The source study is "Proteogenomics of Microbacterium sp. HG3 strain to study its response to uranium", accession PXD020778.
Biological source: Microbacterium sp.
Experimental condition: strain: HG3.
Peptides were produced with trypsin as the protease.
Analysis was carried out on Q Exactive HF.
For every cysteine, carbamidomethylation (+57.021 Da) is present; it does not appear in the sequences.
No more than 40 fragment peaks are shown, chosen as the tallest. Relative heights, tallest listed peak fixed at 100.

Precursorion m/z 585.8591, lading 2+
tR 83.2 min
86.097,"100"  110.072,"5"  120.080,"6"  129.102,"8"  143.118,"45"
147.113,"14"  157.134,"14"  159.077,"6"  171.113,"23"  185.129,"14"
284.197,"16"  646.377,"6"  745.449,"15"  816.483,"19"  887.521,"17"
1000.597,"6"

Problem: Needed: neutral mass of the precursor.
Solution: 1169.704 Da [(m/z − 1.00728) × 2].

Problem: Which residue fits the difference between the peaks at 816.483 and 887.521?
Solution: The difference is 71.038, which corresponds to alanine (A), residue mass 71.037.

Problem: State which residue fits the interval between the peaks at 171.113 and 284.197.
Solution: Delta = 113.084; match: leucine or isoleucine (L/I) (residue mass 113.084).

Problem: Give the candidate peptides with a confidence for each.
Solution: GILAAVDGTLLK 99%

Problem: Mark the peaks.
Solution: 147.113 = y1 | 646.377 = y6 | 745.449 = y7 | 816.483 = y8 | 887.521 = y9 | 1000.597 = y10 | 171.113 = b2 | 284.197 = b3 | 129.102 = y1-H2O | 143.118 = a2 | 157.134 = LA-CO internal | 159.077 = GT internal | 185.129 = LA internal | 86.097 = imm. L/I

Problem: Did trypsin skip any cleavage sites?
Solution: No missed cleavages.

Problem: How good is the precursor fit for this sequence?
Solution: m/z calculated: 585.8583. Resulting error: +1.4 ppm.